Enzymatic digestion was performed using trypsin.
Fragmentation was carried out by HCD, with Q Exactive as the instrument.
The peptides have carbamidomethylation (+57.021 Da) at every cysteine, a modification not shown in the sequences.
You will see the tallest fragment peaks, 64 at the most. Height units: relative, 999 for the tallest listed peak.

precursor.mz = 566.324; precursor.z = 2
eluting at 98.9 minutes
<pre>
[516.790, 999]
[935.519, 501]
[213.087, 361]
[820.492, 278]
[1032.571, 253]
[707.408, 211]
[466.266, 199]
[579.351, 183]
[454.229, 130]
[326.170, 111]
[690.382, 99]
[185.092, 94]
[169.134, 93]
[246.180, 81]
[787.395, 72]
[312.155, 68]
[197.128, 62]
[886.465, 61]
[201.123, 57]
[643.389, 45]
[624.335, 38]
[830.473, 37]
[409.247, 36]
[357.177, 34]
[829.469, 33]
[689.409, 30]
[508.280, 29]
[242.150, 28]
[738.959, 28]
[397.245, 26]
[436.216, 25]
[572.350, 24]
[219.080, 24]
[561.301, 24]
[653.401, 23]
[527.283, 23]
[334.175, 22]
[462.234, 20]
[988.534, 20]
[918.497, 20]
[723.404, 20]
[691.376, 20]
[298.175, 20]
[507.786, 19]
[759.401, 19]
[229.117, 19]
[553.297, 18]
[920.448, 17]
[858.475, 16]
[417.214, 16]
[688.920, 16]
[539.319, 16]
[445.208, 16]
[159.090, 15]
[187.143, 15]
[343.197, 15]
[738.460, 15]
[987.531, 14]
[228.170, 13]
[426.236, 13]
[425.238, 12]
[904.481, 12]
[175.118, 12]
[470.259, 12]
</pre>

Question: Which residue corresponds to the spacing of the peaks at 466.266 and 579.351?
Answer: gap=113.085; residue=leucine or isoleucine (L/I); residue mass=113.084

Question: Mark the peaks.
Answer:
246.180: y2 +VK
409.247: y3 +Y
466.266: y4 +G
579.351: y5 +I
707.408: y6 +Q
820.492: y7 +I
935.519: y8 +D
1032.571: y9 +P
516.790: y9²⁺
197.128: b2 +VP
312.155: b3 +D
425.238: b4 +I
553.297: b5 +Q
723.404: b7 +IG
886.465: b8 +Y
228.170: y2-H2O
690.382: y6-NH3
918.497: y8-NH3
507.786: y9-H2O²⁺
508.280: y9-NH3²⁺
169.134: a2
397.245: a4
858.475: a8
185.092: int(PD-CO)
201.123: int(DI-CO)
213.087: int(PD)
229.117: int(DI)
242.150: int(IQ)
326.170: int(PDI)
334.175: int(IGY)
357.177: int(DIQ)
454.229: int(PDIQ)
462.234: int(QIGY)
470.259: int(DIQI)
624.335: int(PDIQIG)

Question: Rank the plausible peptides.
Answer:
- VPDIQIGYVK 99%

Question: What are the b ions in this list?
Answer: b2, b3, b4, b5, b7 and b8.

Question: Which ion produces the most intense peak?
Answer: mz=516.790; ion=y9²⁺; description=the last 9 residues (PDIQIGYVK), charge 2+